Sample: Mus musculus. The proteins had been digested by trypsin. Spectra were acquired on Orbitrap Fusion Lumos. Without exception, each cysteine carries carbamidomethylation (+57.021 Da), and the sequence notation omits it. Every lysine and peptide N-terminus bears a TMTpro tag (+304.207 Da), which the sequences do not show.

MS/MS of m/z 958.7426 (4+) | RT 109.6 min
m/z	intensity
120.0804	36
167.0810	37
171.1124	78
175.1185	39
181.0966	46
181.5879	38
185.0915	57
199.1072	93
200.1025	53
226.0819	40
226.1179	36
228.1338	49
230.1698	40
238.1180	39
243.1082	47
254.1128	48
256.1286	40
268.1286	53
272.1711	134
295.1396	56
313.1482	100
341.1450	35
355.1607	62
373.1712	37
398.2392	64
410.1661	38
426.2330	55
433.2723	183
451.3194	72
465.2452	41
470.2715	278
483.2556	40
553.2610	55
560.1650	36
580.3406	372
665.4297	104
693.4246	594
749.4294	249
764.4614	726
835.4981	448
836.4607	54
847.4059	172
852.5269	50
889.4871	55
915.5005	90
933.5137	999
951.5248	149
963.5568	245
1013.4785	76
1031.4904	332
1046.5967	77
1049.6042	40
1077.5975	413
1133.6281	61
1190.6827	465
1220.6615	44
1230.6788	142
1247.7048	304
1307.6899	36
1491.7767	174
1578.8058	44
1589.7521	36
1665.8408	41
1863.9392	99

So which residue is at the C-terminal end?
It is arginine (R).

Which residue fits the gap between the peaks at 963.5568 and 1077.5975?
The two peaks differ by 114.0407; this matches asparagine (N), residue mass 114.0429.

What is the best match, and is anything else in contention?
QFIAAQNLGPASGLPTPTSSPSSSSLPSPLS[+79.9663]PTPR 0.99

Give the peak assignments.
175.1185 y1, 272.1711 y2, 470.2715 y4, 847.4059 y7, 1031.4904 y9, 1589.7521 y15, 433.2723 b1, 580.3406 b2, 693.4246 b3, 764.4614 b4, 835.4981 b5, 963.5568 b6, 1077.5975 b7, 1190.6827 b8, 1247.7048 b9, 749.4294 y7-H3PO4, 836.4607 y8-H3PO4, 933.5137 y9-H3PO4, 1013.4785 y9-H2O, 1046.5967 y10-H3PO4, 1133.6281 y11-H3PO4, 1220.6615 y12-H3PO4, 1307.6899 y13-H3PO4, 1491.7767 y15-H3PO4, 1578.8058 y16-H3PO4, 1665.8408 y17-H3PO4, 1863.9392 y19-H3PO4, 1230.6788 b9-NH3, 665.4297 a3, 1049.6042 a7, 167.0810 internal SP-H2O, 171.1124 internal LG, 181.0966 internal PT-H2O, 185.0915 internal SP, 199.1072 internal PT, 200.1025 internal AQ, 226.1179 internal GPA, 228.1338 internal NL, 238.1180 internal PAS-H2O, 243.1082 internal QN, 256.1286 internal PAS, 313.1482 internal GPAS, 373.1712 internal PTSS, 426.2330 internal PASGL, 120.0804 imm. F

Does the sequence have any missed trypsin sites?
The peptide contains none.

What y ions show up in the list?
y1, y2, y4, y7, y9 and y15.

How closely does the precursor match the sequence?
Error in ppm: -0.1 (calculated m/z 958.7427).